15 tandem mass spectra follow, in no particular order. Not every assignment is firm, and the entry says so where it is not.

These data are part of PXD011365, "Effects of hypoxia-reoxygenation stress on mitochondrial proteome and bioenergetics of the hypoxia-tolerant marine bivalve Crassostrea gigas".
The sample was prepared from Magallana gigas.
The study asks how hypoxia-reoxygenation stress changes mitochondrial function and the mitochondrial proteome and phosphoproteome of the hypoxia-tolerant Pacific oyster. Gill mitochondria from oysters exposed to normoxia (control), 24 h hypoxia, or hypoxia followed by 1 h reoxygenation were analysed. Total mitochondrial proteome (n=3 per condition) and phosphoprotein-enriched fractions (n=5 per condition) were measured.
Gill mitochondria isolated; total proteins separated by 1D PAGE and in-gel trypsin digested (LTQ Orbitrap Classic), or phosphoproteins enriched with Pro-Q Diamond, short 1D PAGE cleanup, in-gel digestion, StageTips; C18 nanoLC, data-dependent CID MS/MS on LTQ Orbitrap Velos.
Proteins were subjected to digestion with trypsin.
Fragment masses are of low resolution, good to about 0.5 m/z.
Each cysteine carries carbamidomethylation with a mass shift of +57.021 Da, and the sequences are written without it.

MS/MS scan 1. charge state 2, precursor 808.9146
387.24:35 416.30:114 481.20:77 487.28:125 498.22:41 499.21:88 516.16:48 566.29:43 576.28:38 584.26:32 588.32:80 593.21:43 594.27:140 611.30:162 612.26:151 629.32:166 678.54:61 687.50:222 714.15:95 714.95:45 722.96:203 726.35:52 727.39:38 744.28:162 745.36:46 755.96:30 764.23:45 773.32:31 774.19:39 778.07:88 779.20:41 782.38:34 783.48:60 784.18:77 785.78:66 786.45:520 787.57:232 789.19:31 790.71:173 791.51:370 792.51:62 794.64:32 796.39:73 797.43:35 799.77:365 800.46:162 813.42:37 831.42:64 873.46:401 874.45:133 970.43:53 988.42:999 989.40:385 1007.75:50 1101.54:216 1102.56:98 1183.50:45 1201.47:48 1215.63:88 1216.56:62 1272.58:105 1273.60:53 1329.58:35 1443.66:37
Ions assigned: no assignments
Potential peptides: unidentified
Neutral mass: 1615.815 Da

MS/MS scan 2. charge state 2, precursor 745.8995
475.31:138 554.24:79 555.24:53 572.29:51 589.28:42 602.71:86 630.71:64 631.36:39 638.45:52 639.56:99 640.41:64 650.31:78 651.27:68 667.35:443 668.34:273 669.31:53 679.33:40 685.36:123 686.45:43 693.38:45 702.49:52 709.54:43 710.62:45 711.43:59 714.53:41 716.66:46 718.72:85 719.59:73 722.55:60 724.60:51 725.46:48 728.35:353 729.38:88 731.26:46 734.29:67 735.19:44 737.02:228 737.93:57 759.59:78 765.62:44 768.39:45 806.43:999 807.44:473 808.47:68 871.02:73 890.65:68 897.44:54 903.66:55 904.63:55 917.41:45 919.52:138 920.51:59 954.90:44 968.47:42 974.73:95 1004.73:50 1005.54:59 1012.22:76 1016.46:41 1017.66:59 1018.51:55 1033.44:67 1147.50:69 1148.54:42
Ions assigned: y4 (475.31) | y5 (638.45) | y7 (806.43) | y8 (919.52) | b5 (572.29) | b6 (685.36) | b9 (1016.46) | b5-H2O (554.24) | b6-H2O (667.35) | parent-H2O(2+) (737.02) | b6 isotope (686.45) | y7 isotope (807.44) | y8 isotope (920.51)
Potential peptides:
  ETINNLPAYSQLK | 0.90
Precursor error: +4.6 ppm; Backbone bonds with an ion: 4 of 12; Neutral mass: 1489.784 Da; Order taken from the database: E1-N5, P7-A8, S10-K13

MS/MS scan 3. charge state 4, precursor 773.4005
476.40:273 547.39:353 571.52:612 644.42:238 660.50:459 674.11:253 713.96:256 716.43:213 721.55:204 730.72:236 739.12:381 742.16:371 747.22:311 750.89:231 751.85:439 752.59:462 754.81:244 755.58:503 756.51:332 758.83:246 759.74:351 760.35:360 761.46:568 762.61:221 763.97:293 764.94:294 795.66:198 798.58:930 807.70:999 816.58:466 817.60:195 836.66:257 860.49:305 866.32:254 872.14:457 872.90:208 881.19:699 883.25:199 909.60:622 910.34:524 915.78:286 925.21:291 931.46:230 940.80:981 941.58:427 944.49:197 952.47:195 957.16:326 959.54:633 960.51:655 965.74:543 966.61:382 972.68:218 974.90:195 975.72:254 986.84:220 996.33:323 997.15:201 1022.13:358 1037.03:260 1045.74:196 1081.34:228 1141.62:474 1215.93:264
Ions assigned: y4 (476.40) | y5 (547.39) | y6 (660.50) | y8 (816.58) | y11 (1141.62) | y11(2+) (571.52) | y14(2+) (739.12) | y15(2+) (795.66) | b8 (760.35) | b14(2+) (750.89) | b15(2+) (807.70) | b16(2+) (881.19) | b18(2+) (974.90) | b20(2+) (1081.34) | b23(2+) (1215.93) | y8 isotope (817.60)
Potential peptides:
  AGATNEESLHFLETIFSTPDLGVLALESK via the M+1 peak | 0.95
Backbone bonds with an ion: 10 of 28; Neutral mass: 3089.573 Da (M+1 peak); Order taken from the database: A1-S8, L9-T14, S17-T18, P19-D20, G22-V23, L26-K29

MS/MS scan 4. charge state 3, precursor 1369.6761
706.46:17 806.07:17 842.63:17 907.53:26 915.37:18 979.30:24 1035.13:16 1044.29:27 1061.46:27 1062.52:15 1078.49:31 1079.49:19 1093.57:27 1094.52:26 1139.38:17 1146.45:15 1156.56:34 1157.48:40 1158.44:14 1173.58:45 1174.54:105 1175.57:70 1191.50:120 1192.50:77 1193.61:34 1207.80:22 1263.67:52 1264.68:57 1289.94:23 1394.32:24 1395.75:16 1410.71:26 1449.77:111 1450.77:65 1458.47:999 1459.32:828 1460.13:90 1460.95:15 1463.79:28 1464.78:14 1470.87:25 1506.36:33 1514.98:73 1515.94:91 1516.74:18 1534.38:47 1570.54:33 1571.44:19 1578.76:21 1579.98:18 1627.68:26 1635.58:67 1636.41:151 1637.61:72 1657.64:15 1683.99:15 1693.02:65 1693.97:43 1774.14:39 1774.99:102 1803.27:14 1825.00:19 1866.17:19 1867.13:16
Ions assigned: y7 (907.53) | y9 (1093.57) | y11 (1263.67) | y13 (1463.79) | y17(2+) (979.30) | y20(2+) (1156.56) | y26(2+) (1458.47) | y27(2+) (1514.98) | y28(2+) (1578.76) | y29(2+) (1636.41) | y30(2+) (1693.02) | b10-H2O (1061.46) | b11-H2O (1174.54) | b29-H2O(2+) (1534.38) | b10-H2O isotope (1062.52) | y13 isotope (1464.78)
Potential peptides:
  SGNSDVYIN(deam)QIPGGQYTNLQFQAFSLGLADQFEEVKK | 0.50
  SGNSDVYINQIPGGQYTNLQFQAFSLGLADQFEEVKK via the M+1 peak | 0.20
  SGNSDVYINQ(deam)IPGGQYTNLQFQAFSLGLADQFEEVKK | 0.05
Neutral mass: 4106.006 Da

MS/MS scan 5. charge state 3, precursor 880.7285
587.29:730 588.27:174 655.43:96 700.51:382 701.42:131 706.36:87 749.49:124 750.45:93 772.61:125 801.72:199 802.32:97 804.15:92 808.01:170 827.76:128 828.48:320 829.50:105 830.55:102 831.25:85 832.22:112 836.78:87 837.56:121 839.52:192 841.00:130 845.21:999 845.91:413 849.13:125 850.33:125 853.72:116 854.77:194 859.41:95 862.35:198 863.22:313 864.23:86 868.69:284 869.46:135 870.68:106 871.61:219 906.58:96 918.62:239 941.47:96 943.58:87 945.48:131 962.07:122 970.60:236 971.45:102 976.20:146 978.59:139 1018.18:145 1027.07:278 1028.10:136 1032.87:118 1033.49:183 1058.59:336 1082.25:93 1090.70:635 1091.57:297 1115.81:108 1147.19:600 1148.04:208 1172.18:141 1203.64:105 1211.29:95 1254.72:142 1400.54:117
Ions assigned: y5 (587.29) | y6 (700.51) | y7 (828.48) | y8 (941.47) | y13(2+) (772.61) | y15(2+) (918.62) | y16(2+) (976.20) | y18(2+) (1090.70) | y19(2+) (1147.19) | y21(2+) (1254.72) | b15(2+) (906.58) | b16(2+) (970.60) | b17(2+) (1027.07) | y14(2+) or y21(3+) (836.78) | y20(2+) or b10 (1211.29) | y5 isotope (588.27) | y6 isotope (701.42) | y7 isotope (829.50)
Potential peptides:
  MSQLDNDYEDDKDELQLPEVSR via the M+1 peak | 0.75
  MSQLDN(deam)DYEDDKDELQLPEVSR | 0.10
Neutral mass: 2639.164 Da (M+1 peak)

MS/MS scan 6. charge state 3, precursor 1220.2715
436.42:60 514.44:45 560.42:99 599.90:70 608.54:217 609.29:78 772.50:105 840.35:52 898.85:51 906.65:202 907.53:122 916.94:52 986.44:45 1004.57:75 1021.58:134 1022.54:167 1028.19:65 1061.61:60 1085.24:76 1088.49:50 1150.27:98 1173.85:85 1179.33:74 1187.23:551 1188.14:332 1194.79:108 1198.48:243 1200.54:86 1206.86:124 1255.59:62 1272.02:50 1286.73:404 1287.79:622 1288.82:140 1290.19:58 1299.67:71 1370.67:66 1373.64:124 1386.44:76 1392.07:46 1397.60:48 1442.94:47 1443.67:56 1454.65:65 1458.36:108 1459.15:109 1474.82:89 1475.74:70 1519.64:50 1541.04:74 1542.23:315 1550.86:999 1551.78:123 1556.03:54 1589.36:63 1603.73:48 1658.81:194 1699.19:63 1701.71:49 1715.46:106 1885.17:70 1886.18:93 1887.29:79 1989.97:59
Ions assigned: y8 (906.65) | y9 (1021.58) | y11(2+) (608.54) | y12 (1286.73) | y14 (1442.94) | y27(2+) (1458.36) | b5 (560.42) | b14 (1603.73) | b22(2+) (1187.23) | y8 isotope (907.53)
Potential peptides:
  LFDAIPSPYDN(deam)QIQAENANNGVAPPDLSYVVLGR | 0.25
  LFDAIPSPYDNQIQAENANN(deam)GVAPPDLSYVVLGR | 0.20
  LFDAIPSPYDNQ(deam)IQAENANNGVAPPDLSYVVLGR | 0.15
  LFDAIPSPYDNQIQ(deam)AENANNGVAPPDLSYVVLGR | 0.15
Neutral mass: 3657.793 Da

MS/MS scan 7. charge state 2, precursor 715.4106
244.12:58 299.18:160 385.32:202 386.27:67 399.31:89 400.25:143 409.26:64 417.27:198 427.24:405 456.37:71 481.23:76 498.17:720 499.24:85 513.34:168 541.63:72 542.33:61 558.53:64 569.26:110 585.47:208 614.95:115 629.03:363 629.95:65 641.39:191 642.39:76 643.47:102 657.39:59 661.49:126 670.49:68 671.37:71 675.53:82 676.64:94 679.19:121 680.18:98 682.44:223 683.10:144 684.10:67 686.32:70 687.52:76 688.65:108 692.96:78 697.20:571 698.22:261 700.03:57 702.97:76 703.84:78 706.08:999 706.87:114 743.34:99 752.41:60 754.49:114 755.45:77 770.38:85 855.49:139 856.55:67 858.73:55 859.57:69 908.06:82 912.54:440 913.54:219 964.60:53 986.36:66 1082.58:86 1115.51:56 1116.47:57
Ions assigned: y3 (385.32) | y4 (513.34) | y5 (641.39) | y6 (754.49) | y7 (855.49) | y8 (912.54) | y10 (1082.58) | y11(2+) (585.47) | y12(2+) (629.03) | b8-H2O (657.39) | b9-H2O (770.38) | parent-H2O(2+) (706.08) | y5 isotope (642.39) | y7 isotope (856.55) | y8 isotope (913.54)
Potential peptides:
  ATSSGLGTIQKPLR via the M+1 peak | 0.99
Backbone bonds with an ion: 9 of 13; Neutral mass: 1428.807 Da (M+1 peak); Order taken from the database: A1-T2, G5-L6, P12-R14

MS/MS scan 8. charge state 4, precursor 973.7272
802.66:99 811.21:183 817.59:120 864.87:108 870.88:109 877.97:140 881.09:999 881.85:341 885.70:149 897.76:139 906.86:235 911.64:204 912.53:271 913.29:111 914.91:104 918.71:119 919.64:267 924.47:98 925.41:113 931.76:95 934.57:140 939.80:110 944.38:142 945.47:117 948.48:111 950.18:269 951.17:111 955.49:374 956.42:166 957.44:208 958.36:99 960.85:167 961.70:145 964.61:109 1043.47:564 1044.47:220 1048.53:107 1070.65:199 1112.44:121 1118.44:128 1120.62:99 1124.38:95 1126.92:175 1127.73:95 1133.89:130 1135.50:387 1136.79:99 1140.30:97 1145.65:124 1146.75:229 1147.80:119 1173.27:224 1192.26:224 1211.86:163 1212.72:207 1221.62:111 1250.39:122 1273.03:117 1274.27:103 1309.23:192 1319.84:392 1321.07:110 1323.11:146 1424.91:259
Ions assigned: y9 (1043.47) | y20(2+) (1135.50) | y21(2+) (1192.26) | y23(2+) (1309.23) | b17(2+) (897.76) | b20(2+) (1070.65) | b24(2+) (1319.84) | b26(2+) (1424.91) | y9 isotope (1044.47)
Potential peptides:
  NLHVIGDPTNNVYALGDCADIRDNPLPCIAQVAER via the M+1 peak | 0.50
  N(deam)LHVIGDPTNNVYALGDCADIRDNPLPCIAQVAER | 0.10
  NLHVIGDPTN(deam)NVYALGDCADIRDNPLPCIAQVAER | 0.05
  NLHVIGDPTNN(deam)VYALGDCADIRDNPLPCIAQVAER | 0.05
Neutral mass: 3890.880 Da (M+1 peak)

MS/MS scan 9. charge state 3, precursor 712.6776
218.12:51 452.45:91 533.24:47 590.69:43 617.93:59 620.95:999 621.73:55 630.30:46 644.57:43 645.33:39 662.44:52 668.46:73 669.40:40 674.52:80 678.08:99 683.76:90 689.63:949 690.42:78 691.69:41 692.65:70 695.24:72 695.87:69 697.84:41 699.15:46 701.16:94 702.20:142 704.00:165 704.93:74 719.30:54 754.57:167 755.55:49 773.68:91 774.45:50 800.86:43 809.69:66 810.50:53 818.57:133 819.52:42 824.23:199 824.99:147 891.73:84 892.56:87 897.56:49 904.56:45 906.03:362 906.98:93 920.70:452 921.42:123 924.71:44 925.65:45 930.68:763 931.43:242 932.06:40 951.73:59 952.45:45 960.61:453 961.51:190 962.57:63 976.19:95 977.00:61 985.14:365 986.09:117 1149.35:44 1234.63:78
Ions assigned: y8 (921.42) | y13(2+) (773.68) | y14(2+) (824.23) | y15(2+) (906.03) | y12-H2O(2+) or y12-NH3(2+) (683.76)
Potential peptides:
  DPIYTYNNPHIFISNN(deam)GR | 0.25
  DPIYTYNNPHIFISN(deam)NGR | 0.05
Neutral mass: 2135.011 Da

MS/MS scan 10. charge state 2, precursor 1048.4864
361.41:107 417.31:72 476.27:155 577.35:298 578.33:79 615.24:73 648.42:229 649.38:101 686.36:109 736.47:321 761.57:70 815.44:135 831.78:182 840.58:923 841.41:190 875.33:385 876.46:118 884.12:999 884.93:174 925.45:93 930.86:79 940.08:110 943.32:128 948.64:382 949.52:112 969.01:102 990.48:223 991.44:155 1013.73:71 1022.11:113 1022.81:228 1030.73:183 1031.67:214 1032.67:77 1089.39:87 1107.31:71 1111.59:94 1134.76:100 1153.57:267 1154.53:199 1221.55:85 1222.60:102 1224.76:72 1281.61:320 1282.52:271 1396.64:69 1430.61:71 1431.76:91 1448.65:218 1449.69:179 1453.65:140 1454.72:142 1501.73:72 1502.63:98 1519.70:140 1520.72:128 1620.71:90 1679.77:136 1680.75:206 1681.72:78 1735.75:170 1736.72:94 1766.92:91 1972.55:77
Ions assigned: y3 (361.41) | y4 (476.27) | y5 (577.35) | y6 (648.42) | y7 (761.57) | y8 (875.33) | y9 (990.48) | y10 (1153.57) | y11 (1224.76) | y12 (1281.61) | y13 (1396.64) | y14 (1453.65) | y16 (1679.77) | y16(2+) (840.58) | y17 (1766.92) | y17(2+) (884.12) | y18(2+) (948.64) | b4 (417.31) | b8 (815.44) | b10 (943.32) | b12 (1221.55) | b14 (1448.65) | b15 (1519.70) | b16 (1620.71) | b17 (1735.75) | b10-H2O (925.45) | b11-NH3 (1089.39) | b14-H2O (1430.61) | b15-H2O (1501.73) | b15-NH3 (1502.63) | a6 (615.24) | y5 isotope (578.33) | y6 isotope (649.38) | y8 isotope (876.46) | y9 isotope (991.44) | y10 isotope (1154.53) | y12 isotope (1282.52) | b14 isotope (1449.69) | y14 isotope (1454.72) | b15 isotope (1520.72) | b17 isotope (1736.72)
Potential peptides:
  TVESPEGN(deam)GAYDNLATDTKL | 0.99
Precursor error: -0.5 ppm; Backbone bonds with an ion: 15 of 19; Neutral mass: 2094.958 Da; Order taken from the database: T1-V2, P5-E6, T18-L20

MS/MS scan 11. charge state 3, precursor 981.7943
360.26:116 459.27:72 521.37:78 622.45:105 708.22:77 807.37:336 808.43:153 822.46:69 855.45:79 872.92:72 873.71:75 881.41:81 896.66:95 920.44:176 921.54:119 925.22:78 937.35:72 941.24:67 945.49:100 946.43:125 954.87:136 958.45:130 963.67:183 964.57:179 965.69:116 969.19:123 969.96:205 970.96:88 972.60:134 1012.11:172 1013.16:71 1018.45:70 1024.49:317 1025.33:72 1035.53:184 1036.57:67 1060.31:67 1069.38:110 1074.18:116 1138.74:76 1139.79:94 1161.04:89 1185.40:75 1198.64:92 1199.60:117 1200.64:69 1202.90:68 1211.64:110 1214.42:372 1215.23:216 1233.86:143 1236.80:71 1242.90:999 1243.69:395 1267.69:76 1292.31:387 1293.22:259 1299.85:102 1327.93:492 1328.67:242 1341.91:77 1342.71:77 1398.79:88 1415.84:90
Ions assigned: y4 (521.37) | y5 (622.45) | y7 (807.37) | y8 (920.44) | y9 (1035.53) | y10 (1198.64) | y11 (1299.85) | y21(2+) (1214.42) | y22(2+) (1242.90) | y23(2+) (1292.31) | y24(2+) (1327.93) | b3 (360.26) | b4 (459.27) | b15(2+) (822.46) | b16(2+) (872.92) | b17(2+) (954.87) | b18(2+) (1012.11) | b21(2+) (1161.04) | b22(2+) (1211.64) | b24(2+) (1341.91) | b25(2+) (1398.79) | y9-NH3 (1018.45) | b10-NH3 (1024.49) | b17-H2O(2+) (945.49) | y7 isotope (808.43) | y8 isotope (921.54) | b10-NH3 isotope (1025.33) | y9 isotope (1036.57)
Potential peptides:
  CQAVGPAIDEKEDTETYDIGQTFINK via the M+1 peak | 0.80
Neutral mass: 2942.361 Da (M+1 peak)

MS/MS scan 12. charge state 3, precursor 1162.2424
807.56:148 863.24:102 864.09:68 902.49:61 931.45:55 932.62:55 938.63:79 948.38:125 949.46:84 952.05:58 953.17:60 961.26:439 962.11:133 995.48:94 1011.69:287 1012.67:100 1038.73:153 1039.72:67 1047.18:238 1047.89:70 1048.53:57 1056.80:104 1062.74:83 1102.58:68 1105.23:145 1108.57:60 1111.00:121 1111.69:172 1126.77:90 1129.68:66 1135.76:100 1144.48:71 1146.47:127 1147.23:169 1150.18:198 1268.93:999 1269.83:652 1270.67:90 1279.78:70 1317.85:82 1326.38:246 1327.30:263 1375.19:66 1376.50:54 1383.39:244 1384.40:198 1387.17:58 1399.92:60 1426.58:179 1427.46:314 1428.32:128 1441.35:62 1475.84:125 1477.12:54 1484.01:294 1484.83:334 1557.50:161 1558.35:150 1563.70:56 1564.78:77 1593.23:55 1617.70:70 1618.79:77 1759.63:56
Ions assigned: y7 (807.56) | y8 (938.63) | y11 (1279.78) | y15(2+) (863.24) | y17(2+) (961.26) | y18(2+) (1011.69) | y19(2+) (1047.18) | y20(2+) (1111.00) | y21(2+) (1146.47) | y23(2+) (1268.93) | y24(2+) (1326.38) | y25(2+) (1383.39) | y26(2+) (1426.58) | y27(2+) (1484.01) | y28(2+) (1557.50) | y30(3+) (1105.23) | b9 (948.38) | b15 (1563.70) | b17 (1759.63) | b19(2+) (995.48) | b9 isotope (949.46)
Potential peptides:
  VAEAFNSNDPFAQATPVTENTQNVMPLQKPPK via the M+1 peak | 0.55
  VAEAFN(deam)SNDPFAQATPVTENTQNVMPLQKPPK | 0.15
  VAEAFNSN(deam)DPFAQATPVTENTQNVMPLQKPPK | 0.05
Neutral mass: 3483.705 Da (M+1 peak)

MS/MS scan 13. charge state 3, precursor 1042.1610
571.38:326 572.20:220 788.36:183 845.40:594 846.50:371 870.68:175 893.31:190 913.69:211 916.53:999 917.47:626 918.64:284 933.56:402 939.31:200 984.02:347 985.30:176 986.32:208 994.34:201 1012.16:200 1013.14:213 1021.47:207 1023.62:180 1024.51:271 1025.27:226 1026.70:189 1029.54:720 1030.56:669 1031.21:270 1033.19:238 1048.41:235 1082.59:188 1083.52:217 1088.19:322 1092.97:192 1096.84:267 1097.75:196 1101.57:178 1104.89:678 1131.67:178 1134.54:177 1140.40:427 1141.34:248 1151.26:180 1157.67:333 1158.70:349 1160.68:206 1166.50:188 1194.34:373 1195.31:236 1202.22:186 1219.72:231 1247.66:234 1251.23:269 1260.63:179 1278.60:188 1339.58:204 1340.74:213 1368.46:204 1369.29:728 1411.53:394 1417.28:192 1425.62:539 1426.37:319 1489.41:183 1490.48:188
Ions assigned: y10 (1101.57) | y11 (1158.70) | y20(2+) (986.32) | y24(2+) (1151.26) | y25(2+) (1194.34) | y26(2+) (1251.23) | y30(2+) (1489.41) | b13 (1339.58) | b20(2+) (984.02) | b22(2+) (1048.41) | b23(2+) (1104.89) | b24(2+) (1140.40) | b28(2+) (1369.29) | b29(2+) (1425.62) | y10-H2O (1083.52) | b10-H2O (1021.47) | b13 isotope (1340.74)
Potential peptides:
  FSIEFLSGGTDGQDGPTDAAGAIADDN(deam)LIQK | 0.30
  FSIEFLSGGTDGQ(deam)DGPTDAAGAIADDNLIQK | 0.25
Neutral mass: 3123.461 Da

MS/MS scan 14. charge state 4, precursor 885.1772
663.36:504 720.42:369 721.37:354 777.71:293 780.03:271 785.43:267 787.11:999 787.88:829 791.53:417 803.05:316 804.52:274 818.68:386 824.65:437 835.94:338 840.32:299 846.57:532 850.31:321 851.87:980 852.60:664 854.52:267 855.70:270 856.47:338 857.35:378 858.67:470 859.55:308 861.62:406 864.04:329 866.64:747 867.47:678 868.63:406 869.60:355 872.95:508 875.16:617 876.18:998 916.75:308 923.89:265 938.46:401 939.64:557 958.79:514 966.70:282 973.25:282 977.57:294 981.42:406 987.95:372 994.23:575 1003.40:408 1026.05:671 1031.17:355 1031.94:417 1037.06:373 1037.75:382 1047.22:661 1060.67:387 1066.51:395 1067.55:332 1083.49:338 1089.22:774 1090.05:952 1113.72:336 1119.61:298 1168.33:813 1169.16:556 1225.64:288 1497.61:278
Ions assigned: y5 (663.36) | y6 (791.53) | y7 (938.46) | y9 (1066.51) | y17(2+) (1031.94) | y19(2+) (1168.33) | y26(3+) (1037.06) | b6 (720.42) | b15(2+) (851.87) | b16(2+) (916.75) | b19(2+) (1113.72) | y9 isotope (1067.55)
Potential peptides:
  DEIAKYPNASISWVQEEHKNMGAFQYVEPR via the M+1 peak | 0.60
  DEIAKYPNASISWVQEEHKN(deam)MGAFQYVEPR | 0.15
  DEIAKYPNASISWVQ(deam)EEHKNMGAFQYVEPR | 0.05
Neutral mass: 3536.680 Da (M+1 peak)

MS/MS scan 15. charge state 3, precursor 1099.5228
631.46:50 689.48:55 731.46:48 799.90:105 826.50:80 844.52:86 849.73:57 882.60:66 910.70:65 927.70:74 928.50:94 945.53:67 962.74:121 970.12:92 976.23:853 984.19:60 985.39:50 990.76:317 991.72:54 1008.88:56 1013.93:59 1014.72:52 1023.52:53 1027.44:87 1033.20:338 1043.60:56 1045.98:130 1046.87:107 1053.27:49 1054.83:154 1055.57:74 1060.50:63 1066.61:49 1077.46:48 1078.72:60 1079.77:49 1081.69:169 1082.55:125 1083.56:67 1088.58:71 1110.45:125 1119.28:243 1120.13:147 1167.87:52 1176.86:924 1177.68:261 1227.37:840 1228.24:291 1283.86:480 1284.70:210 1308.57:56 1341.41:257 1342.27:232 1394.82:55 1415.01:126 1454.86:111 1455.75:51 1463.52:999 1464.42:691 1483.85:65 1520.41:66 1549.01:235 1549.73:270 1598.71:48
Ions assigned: y7 (882.60) | y12 (1483.85) | y13 (1598.71) | y13(2+) (799.90) | y17(2+) (990.76) | y18(2+) (1054.83) | y20(2+) (1176.86) | y21(2+) (1227.37) | y22(2+) (1283.86) | y23(2+) (1341.41) | y24(2+) (1415.01) | y25(2+) (1463.52) | y25(3+) (976.23) | y26(2+) (1520.41) | y27(2+) (1549.01) | y27(3+) (1033.20) | b7 (731.46) | b8 (844.52) | b9 (945.53) | y9-NH3 (1081.69) | y18-H2O(2+) (1045.98) | b8-H2O (826.50) | b9-NH3 (928.50) | y16(2+) or b18-H2O(2+) (962.74) | y9-NH3 isotope (1082.55)
Potential peptides:
  TVGNPFDLTNEQGPQ(deam)VDQEQTDKIMSYIK | 0.50
  TVGNPFDLTN(deam)EQGPQVDQEQTDKIMSYIK | 0.40
  TVGNPFDLTNEQ(deam)GPQVDQEQTDKIMSYIK | 0.05
Neutral mass: 3295.547 Da